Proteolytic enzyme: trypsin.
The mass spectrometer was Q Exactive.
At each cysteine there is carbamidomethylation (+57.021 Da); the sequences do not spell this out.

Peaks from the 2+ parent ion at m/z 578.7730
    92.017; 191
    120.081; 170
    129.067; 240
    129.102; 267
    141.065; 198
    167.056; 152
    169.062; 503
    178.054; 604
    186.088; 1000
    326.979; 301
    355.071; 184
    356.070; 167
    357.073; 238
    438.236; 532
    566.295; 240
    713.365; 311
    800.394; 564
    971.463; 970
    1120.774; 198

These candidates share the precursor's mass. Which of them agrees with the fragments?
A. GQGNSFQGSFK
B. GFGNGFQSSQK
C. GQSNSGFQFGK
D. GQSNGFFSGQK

Option: A; peptide: GQGNSFQGSFK.

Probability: 0.99
Matched peaks:
  438.236 y4+
  566.295 y5+
  713.365 y6+
  800.394 y7+
  971.463 y9+
  186.088 b2+
  129.102 y1-H2O+
  169.062 b2-NH3+
  120.081 Imm-F